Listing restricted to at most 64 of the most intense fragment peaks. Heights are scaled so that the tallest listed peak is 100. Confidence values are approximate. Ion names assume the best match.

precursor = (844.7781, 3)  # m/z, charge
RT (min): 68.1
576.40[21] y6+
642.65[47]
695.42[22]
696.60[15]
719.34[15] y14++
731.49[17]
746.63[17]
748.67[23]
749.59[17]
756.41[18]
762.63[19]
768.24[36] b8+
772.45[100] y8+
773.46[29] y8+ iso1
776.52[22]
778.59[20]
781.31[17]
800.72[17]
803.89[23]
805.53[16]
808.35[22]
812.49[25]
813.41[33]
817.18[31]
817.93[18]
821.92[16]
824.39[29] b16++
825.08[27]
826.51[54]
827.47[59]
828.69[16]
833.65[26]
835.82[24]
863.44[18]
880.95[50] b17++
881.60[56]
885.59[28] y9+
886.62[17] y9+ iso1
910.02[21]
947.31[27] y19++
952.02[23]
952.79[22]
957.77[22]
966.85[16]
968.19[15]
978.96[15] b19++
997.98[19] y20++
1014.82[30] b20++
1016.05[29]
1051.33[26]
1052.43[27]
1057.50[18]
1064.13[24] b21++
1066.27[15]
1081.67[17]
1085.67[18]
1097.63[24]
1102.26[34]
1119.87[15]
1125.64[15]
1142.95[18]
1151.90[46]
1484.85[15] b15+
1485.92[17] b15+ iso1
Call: VVQIVTGATNISEGDYIPVAVN(+0.98)GSK, probability 80%
Precursor neutral mass: 2531.312 Da

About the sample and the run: organism=Clostridioides difficile 050-P50-2011. Sample conditions: material: cells (cytoplasmic proteome); genotype: wild type; treatment: high iron; dose: 15 µM iron; time: exponential growth phase; medium: Clostridium difficile minimal medium (CDMM). The protease here was trypsin. Data were collected with CID fragmentation on LTQ Orbitrap Elite. MS2 resolution: low (0.5 m/z tolerance).